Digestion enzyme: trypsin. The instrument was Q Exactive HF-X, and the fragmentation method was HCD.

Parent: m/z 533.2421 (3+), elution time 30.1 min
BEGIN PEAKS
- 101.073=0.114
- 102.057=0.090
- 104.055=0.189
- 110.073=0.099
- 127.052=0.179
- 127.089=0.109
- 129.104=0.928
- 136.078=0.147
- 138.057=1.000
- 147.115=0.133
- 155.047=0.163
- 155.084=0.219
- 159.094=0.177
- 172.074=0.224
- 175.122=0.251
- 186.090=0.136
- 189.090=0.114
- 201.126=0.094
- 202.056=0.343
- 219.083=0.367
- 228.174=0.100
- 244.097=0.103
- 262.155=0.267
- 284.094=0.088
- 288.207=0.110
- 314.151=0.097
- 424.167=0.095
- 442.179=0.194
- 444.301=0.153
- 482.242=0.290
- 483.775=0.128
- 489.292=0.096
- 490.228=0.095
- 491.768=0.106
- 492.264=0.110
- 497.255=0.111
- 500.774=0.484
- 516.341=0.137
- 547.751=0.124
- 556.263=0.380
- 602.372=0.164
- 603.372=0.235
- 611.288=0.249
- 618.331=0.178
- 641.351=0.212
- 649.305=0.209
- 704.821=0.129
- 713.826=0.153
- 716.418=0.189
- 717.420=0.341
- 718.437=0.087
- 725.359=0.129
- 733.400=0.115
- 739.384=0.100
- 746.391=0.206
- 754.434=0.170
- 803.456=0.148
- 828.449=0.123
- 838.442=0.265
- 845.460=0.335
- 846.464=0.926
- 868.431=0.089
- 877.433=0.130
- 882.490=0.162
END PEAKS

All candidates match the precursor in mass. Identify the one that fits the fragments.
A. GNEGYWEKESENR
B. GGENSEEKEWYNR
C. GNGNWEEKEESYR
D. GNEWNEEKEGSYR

D, that is, GNEWNEEKEGSYR. Count of matched b and y ions: 4 for A, 2 for B, 3 for C and 9 for D.

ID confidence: almost certain
Assigned peaks: y1 = 175.122, y4 = 482.242, y5 = 611.288, y6 = 739.384, y7 = 868.431, y9^2 = 556.263, y10^2 = 649.305, y11^2 = 713.826, b2 = 172.074, y9-NH3^2 = 547.751, y11-H2O^2 = 704.821, b2-NH3 = 155.047, b3-NH3 = 284.094, E immonium = 102.057, Y immonium = 136.078, W immonium = 159.094
Probably mixed in: AM[+15.9949]ENSAGVLR (2+, m/z 532.27): b2 = 219.083, y2 = 288.207, y4 = 444.301, y6 = 602.372, y7 = 716.418, y8 = 845.460